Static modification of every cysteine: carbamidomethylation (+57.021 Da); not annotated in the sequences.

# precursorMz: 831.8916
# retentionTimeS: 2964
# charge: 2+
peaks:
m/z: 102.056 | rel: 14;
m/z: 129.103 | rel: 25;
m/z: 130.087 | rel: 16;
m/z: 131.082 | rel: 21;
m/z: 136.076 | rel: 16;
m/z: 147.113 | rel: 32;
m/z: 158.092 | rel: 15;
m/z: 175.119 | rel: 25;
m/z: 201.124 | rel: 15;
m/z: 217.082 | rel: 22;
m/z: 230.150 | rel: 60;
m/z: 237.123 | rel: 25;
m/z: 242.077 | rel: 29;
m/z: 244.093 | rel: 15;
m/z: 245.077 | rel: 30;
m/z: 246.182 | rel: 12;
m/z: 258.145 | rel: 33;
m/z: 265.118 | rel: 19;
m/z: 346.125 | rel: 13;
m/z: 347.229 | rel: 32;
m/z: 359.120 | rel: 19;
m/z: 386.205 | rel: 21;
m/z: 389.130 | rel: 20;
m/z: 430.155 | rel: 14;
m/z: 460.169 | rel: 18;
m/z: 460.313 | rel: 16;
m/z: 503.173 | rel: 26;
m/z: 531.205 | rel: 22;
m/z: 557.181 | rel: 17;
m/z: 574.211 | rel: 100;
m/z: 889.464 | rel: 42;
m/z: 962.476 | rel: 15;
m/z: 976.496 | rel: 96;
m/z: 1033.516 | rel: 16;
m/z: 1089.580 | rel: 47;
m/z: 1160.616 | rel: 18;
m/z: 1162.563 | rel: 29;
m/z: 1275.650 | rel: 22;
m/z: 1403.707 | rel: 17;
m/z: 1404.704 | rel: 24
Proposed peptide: [Carbamyl]-TDENALSGNEELTVK
Confidence: firm, 99%
Next best: none found
Calculated mass: 1661.7744 Da
From protein: Endoplasmin (HSP90B1, P14625)
Neutral mass: 1661.769 Da
Residues whose order the peaks leave open: T1-D2, G8-E11
Fragment ions: 574.211: b5, 976.496: y9, 1089.580: y10, 889.464: y8, 258.145: int. LSG, 347.229: y3, 147.113: y1, 245.077: int. DE, 242.077: b2-H2O, 503.173: b4, 129.103: y1-H2O, 1404.704: y13 M+1, 217.082: int. DE-CO, 386.205: int. NALS, 389.130: b3, 359.120: int. DEN, 1160.616: y11, 1403.707: y13, 557.181: b5-NH3, 460.313: y4, 130.087: y1-NH3, 201.124: int. LS, 244.093: int. EN, 430.155: int. DENA, 102.056: imm E, 246.182: y2

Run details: Sample from Homo sapiens. Recorded for this sample: material: liver tissue; method: LC-MS/MS, Q Exactive HF. The data were collected using HCD fragmentation.